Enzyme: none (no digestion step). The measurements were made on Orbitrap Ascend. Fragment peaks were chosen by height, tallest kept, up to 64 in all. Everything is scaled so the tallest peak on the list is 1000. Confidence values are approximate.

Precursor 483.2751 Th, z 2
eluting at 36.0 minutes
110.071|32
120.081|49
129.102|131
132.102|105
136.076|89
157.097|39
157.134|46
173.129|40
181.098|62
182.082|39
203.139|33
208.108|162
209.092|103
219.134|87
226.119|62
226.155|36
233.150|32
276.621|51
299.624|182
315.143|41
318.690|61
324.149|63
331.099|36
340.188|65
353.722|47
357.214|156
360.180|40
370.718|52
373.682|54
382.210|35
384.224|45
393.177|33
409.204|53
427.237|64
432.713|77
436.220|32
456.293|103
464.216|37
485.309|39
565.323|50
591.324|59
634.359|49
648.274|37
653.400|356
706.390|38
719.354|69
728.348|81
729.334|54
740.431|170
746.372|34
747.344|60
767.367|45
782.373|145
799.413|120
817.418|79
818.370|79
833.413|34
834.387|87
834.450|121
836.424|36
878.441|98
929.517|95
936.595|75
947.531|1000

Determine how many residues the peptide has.
9 amino acid residues.

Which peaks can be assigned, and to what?
y1 = 132.102, y3 = 357.214, y4 = 485.309, y6 = 653.400, y7 = 740.431, y7^2 = 370.718, b2 = 226.119, b7 = 706.390, b8 = 834.450, y3-17 = 340.188, y6-17^2 = 318.690, b2-18 = 208.108, b2-17 = 209.092, b4-17 = 393.177, b5-17 = 464.216, b6-18 = 591.324, b8-17 = 817.418, int. SPAK = 384.224

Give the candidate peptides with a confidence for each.
#1 QPSPAKPQL (99%)

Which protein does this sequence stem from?
INO80 complex subunit B (INO80B, Q9C086), residues 61 to 69.

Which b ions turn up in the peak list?
b2, b7 and b8.

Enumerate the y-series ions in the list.
y1, y3, y4, y6 and y7.

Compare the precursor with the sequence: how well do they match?
Theoretical m/z = 483.2744, thus error = +1.5 ppm.